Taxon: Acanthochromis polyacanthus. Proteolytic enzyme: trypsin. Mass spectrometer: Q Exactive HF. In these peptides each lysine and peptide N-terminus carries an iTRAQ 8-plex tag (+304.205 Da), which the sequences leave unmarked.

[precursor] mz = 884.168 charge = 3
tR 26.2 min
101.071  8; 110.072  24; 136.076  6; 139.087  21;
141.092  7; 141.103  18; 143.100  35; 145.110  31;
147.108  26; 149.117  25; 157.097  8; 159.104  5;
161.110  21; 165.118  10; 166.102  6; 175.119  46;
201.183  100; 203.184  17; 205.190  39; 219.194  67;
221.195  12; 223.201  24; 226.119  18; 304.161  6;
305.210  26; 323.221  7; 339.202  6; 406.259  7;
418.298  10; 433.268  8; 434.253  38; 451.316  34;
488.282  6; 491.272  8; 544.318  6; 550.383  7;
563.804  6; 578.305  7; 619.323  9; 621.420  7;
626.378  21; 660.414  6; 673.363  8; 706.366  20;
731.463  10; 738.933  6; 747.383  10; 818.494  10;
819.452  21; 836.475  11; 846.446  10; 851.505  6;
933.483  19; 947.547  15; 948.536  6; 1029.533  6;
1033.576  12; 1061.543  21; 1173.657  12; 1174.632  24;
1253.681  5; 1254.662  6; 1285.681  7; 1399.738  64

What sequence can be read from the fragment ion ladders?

The precursor m/z of 884.168 at charge 3+ translates to a neutral mass of 2649.482 Da.

y series, read from the C-terminus, beginning at water plus a proton (19.018):
y1 175.119: +156.101 = R
y2 304.161: +129.042 = E
y4 488.282: +184.121 = a gap consistent with A + L/I
y5 619.323: +131.041 = M
y6 747.383: +128.060 = Q
y7 846.446: +99.063 = V
y8 933.483: +87.037 = S
y9 1061.543: +128.060 = Q
y10 1174.632: +113.089 = L/I
y12 1399.738: +225.106 = a gap consistent with P + Q
Gap between the last y ion and the whole peptide (MH+): 1250.75 = an unassigned stretch

From the N-terminus, the b series, with one proton (1.007) as its origin:
b1 434.253: +433.246 = E with the terminal +304.21
b2 491.272: +57.019 = G
b3 578.305: +87.033 = S
b4 706.366: +128.061 = Q
b5 819.452: +113.086 = L/I

b 819.452 plus y 1399.738 differs from the neutral mass plus two protons by 432.31 = K(+304.21)

These singly charged ions give only part of the sequence: EGSQLK(225.106 Da)LQSVQM(184.121 Da)ER. L is written for L/I.

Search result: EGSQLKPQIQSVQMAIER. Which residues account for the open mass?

225.106 Da is PQ, whose residues add up to 225.111.
184.121 Da is AI, whose residues add up to 184.121.
Its calculated mass is 2649.473 Da, and the precursor gives 2649.482.

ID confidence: very high, 99%
Peak annotations:
101.071: immonium Q
175.119: y1
304.161: y2
305.210: tag ion
339.202: int PQI
406.259: a1
434.253: b1
488.282: y4
491.272: b2
578.305: b3
619.323: y5
626.378: b6 2+
706.366: b4
738.933: b8 2+
747.383: y6
819.452: b5
846.446: y7
933.483: y8
1061.543: y9
1174.632: y10
1399.738: y12